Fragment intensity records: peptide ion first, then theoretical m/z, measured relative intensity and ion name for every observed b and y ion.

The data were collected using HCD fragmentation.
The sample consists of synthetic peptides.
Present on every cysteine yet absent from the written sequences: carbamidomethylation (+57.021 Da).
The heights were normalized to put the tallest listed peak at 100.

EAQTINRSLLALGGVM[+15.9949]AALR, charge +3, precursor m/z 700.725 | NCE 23
[175.119:4] "y1";[288.203:5] "y2";[329.146:2] "b3";[338.694:3] "y6²⁺";[359.240:2] "y3";[367.205:2] "y7²⁺";[395.716:9] "y8²⁺";[430.277:5] "y4"
[450.730:1] "b8²⁺";[452.258:15] "y9²⁺";[487.776:7] "y10²⁺";[507.272:9] "b9²⁺";[543.277:3] "b5";[544.318:4] "y11²⁺";[563.814:26] "b10²⁺";[577.313:13] "y5"
[599.333:61] "b11²⁺";[655.875:18] "b12²⁺";[676.381:9] "y6";[684.386:10] "b13²⁺";[712.896:6] "b14²⁺";[733.403:34] "y7";[779.448:9] "y15²⁺";[790.424:100] "y8"
[835.990:5] "y16²⁺";[886.514:8] "y17²⁺";[900.453:1] "b8";[903.508:24] "y9";[950.543:3] "y18²⁺";[963.527:2] "b19²⁺";[974.545:15] "y10";[1013.537:12] "b9"
[1087.629:5] "y11";[1126.621:6] "b10";[1197.659:15] "b11";[1310.743:4] "b12"

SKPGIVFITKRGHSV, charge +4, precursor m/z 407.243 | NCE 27
[118.086:2] "y1";[205.118:4] "y2";[216.134:5] "b2";[348.870:6] "y9³⁺";[370.208:7] "b4";[381.893:6] "y10³⁺";[392.725:14] "y7²⁺";[449.267:31] "y8²⁺"
[470.945:18] "y13³⁺";[483.293:24] "b5";[522.801:100] "y9²⁺";[555.300:2] "y5";[572.335:29] "y10²⁺";[582.361:5] "b6";[628.877:2] "y11²⁺";[657.388:9] "y12²⁺"
[683.395:3] "y6";[784.442:12] "y7";[897.526:3] "y8"

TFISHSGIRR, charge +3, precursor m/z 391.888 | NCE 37
[175.119:100] "y1";[249.123:9] "b2";[294.682:6] "y5²⁺";[363.212:18] "y6²⁺";[406.728:48] "y7²⁺";[463.270:18] "y8²⁺";[501.326:5] "y4";[536.804:2] "y9²⁺"
[588.358:20] "y5";[730.352:3] "b7";[812.449:3] "y7"

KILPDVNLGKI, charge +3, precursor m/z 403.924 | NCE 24
[132.102:6] "y1";[215.655:3] "y4²⁺";[242.186:2] "b2";[260.197:7] "y2";[272.676:4] "y5²⁺";[284.179:2] "b5²⁺";[317.218:37] "y3";[322.211:2] "y6²⁺"
[333.713:1] "b6²⁺";[355.270:32] "b3";[428.250:9] "y8²⁺";[430.302:27] "y4";[452.323:2] "b4";[484.792:1] "y9²⁺";[544.345:38] "y5";[567.350:100] "b5"
[643.414:3] "y6";[666.419:20] "b6";[758.441:1] "y7";[780.461:18] "b7";[855.493:1] "y8"

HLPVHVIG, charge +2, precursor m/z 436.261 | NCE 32
[189.123:10] "y2";[251.150:58] "b2";[292.669:100] "b5²⁺";[342.203:14] "b6²⁺";[425.251:6] "y4";[447.271:69] "b4";[584.330:30] "b5";[621.372:6] "y6"
[683.399:3] "b6";[734.456:1] "y7"

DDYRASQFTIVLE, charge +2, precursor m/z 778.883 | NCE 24
[148.060:15] "y1";[261.145:100] "y2";[360.213:29] "y3";[473.297:6] "y4";[492.215:3] "b8²⁺";[542.738:41] "b9²⁺";[550.226:3] "b4";[574.345:3] "y5"
[599.280:65] "b10²⁺";[621.263:3] "b5";[648.815:94] "b11²⁺";[705.357:17] "b12²⁺";[708.295:3] "b6";[721.413:2] "y6";[836.353:11] "b7";[983.422:11] "b8"
[1084.469:23] "b9";[1197.553:62] "b10";[1296.622:55] "b11";[1409.706:2] "b12"

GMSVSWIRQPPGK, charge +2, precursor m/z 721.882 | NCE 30
[147.113:27] "y1";[189.069:26] "b2";[204.134:6] "y2";[276.101:49] "b3";[301.187:19] "y3";[375.170:5] "b4";[398.240:100] "y4";[462.202:5] "b5"
[491.285:9] "y8²⁺";[526.298:7] "y5";[534.801:18] "y9²⁺";[584.335:16] "y10²⁺";[627.851:35] "y11²⁺";[648.830:7] "b12²⁺";[682.399:39] "y6";[693.372:14] "y12²⁺"
[795.484:28] "y7";[917.466:28] "b8";[981.563:43] "y8";[1045.525:58] "b9";[1068.595:87] "y9";[1254.695:16] "y11";[1296.652:6] "b12"

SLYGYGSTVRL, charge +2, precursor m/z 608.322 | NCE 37
[132.102:1] "y1";[201.123:25] "b2";[288.203:5] "y2";[364.187:2] "b3";[387.271:3] "y3";[398.222:1] "y7²⁺";[421.208:2] "b4";[488.319:6] "y4"
[575.351:12] "y5";[632.373:66] "y6";[795.436:37] "y7";[852.457:100] "y8";[1015.521:66] "y9"

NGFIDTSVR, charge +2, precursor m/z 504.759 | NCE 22
[172.072:22] "b2";[175.119:3] "y1";[274.187:2] "y2";[319.140:76] "b3";[345.693:4] "y6²⁺";[361.219:6] "y3";[419.227:8] "y7²⁺";[432.224:10] "b4"
[447.738:4] "y8²⁺";[462.267:14] "y4";[547.251:1] "b5";[577.294:68] "y5";[690.378:100] "y6";[837.446:17] "y7";[894.468:6] "y8"

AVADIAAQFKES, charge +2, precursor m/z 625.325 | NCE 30
[106.050:24] "y1";[171.113:100] "b2";[235.092:4] "y2";[242.150:24] "b3";[357.177:60] "b4";[363.187:41] "y3";[470.261:15] "b5";[510.256:28] "y4"
[541.298:10] "b6";[638.314:19] "y5";[709.352:42] "y6";[740.394:5] "b8";[780.389:74] "y7";[887.462:9] "b9";[893.473:26] "y8";[1008.500:35] "y9"
[1079.537:58] "y10"

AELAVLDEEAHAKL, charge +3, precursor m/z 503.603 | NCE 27
[132.102:24] "y1";[201.087:100] "b2";[260.197:10] "y2";[314.171:33] "b3";[331.234:10] "y3";[385.208:11] "b4";[399.211:6] "y7²⁺";[456.725:19] "y8²⁺"
[468.293:12] "y4";[484.277:8] "b5";[513.267:69] "y9²⁺";[539.330:12] "y5";[562.801:66] "y10²⁺";[598.320:74] "y11²⁺";[654.862:56] "y12²⁺";[668.373:12] "y6"
[719.383:4] "y13²⁺";[797.415:16] "y7";[841.430:3] "b8";[912.442:52] "y8";[1025.526:44] "y9";[1124.595:11] "y10";[1195.632:4] "y11"

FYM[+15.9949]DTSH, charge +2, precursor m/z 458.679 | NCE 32
[156.077:100] "y1";[243.109:47] "y2";[303.613:5] "y5²⁺";[311.139:10] "b2";[344.156:34] "y3";[385.145:21] "y6²⁺";[459.183:52] "y4";[606.219:96] "y5"
[769.282:34] "y6"

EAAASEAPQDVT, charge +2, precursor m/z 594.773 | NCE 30
[120.066:48] "y1";[201.087:25] "b2";[219.134:21] "y2";[272.124:28] "b3";[343.161:24] "b4";[430.193:20] "b5";[559.272:58] "y5";[630.273:100] "b7"
[727.326:13] "b8";[855.384:6] "b9";[970.411:43] "b10"